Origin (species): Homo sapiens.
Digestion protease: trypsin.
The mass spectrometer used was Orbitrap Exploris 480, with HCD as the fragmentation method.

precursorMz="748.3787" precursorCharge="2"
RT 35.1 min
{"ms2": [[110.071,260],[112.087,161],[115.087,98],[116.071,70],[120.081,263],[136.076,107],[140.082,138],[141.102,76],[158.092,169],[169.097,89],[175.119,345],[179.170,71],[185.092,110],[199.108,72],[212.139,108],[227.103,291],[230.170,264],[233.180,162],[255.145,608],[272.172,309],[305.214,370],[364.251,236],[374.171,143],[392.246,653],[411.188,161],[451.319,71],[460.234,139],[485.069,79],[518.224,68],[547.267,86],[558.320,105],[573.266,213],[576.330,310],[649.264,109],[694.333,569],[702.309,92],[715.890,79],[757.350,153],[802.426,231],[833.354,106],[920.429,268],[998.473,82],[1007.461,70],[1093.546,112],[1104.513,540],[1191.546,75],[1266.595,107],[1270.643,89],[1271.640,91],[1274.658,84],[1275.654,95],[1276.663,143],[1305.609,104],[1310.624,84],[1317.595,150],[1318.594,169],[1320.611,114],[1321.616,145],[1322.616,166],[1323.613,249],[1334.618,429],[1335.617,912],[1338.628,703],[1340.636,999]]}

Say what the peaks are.
175.119,y1 +R
272.172,y2 +P
460.234,y4 +GM
547.267,y5 +S
694.333,y6 +F
920.429,y8 +PE
1007.461,y9 +S
1104.513,y10 +P
392.246,b1 +[TMTpro]-S
576.330,b3 +PS
802.426,b5 +PE
1093.546,b8 +FSG
158.092,y1-NH3
255.145,y2-NH3
558.320,b3-H2O
364.251,a1
374.171,internal PEF
411.188,internal PSPE
518.224,internal PEFSG
649.264,internal PEFSGM
112.087,imm. R-NH3
120.081,imm. F
305.214,whole tag

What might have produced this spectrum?
[TMTpro]-SPSPEFSGMPR [high]

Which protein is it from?
Putative N-acetylated-alpha-linked acidic dipeptidase (FOLH1B, Q9HBA9), residues 193 to 203 (not unique: other genes encoding it, 1).